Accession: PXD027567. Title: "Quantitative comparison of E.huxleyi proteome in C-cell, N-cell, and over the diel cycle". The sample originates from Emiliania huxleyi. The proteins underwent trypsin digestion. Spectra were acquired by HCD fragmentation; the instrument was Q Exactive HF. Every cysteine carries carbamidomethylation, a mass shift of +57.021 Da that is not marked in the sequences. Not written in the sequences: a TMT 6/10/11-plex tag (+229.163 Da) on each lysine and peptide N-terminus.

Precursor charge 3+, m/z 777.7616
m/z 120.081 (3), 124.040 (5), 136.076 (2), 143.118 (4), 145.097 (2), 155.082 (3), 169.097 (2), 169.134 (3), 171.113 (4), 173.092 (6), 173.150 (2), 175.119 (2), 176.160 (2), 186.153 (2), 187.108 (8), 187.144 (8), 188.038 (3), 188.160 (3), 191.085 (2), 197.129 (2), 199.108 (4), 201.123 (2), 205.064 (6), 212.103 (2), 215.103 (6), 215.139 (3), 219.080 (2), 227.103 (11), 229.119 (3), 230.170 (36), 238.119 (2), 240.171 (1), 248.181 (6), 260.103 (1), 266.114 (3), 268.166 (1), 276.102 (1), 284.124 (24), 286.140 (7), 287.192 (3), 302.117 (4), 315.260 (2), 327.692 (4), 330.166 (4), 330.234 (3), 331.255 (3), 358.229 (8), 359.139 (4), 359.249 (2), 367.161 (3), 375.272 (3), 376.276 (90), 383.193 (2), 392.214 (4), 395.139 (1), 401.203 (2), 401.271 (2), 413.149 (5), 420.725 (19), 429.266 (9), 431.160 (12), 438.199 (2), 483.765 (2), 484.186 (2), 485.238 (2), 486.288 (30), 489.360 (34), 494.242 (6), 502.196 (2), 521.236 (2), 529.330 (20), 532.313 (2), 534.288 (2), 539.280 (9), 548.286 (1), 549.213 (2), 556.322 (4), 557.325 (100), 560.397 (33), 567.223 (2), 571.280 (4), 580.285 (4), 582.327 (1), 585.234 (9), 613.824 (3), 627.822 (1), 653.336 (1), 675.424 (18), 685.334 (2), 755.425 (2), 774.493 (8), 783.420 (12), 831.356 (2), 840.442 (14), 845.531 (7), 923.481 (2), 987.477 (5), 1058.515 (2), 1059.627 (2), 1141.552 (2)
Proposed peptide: GAAGAPEGM[Oxidation]ATIDVAVDALK
Match confidence: 0.99
PTMs: oxidation on M9
Elemental formula: C95[13C]8H173N23[15N]2O33S
Calculated monoisotopic mass: 2330.2557 Da
Error: +3.1 ppm
Share of listed intensity explained: 78%
Bonds covered: 16 of 19
Order not fixed by the main ion series: P6-E7, T11-I12, D13-V14
Fragment ions: y1 (376.276), y2 (489.360), y3 (560.397), y4 (675.424), y5 (774.493), y6 (845.531), y8 (1059.627), b1 (287.192), b2 (358.229), b3 (429.266), b4 (486.288), b5 (557.325), b7 (783.420), b8 (840.442), b9 (987.477), b10 (1058.515), y1-NH3 (359.249), b9-CH4SO (923.481), b11-H2O (1141.552), a2 (330.234), a3 (401.271), a5 (529.330), a7 (755.425), internal VA-CO (143.118), internal AT-CO (145.097), internal AT-H2O (155.082), internal AP (169.097), internal VA (171.113), internal AT (173.092), internal DV-CO (187.108), internal TI-CO (187.144), internal M[Oxidation]A-CO (191.085), internal TI-H2O (197.129), internal PE-CO (199.108), internal ID-CO (201.123), internal GM[Oxidation] (205.064), internal DV (215.103), internal TI (215.139), internal M[Oxidation]A (219.080), internal PE (227.103), internal ID (229.119), internal PEG-H2O (266.114), internal GM[Oxidation]A (276.102), internal PEG (284.124), internal DVA (286.140), internal TID (330.166), internal ATID (401.203), internal PEGM[Oxidation] (431.160), internal PEGM[Oxidation]A (502.196), cleaved tag (230.170)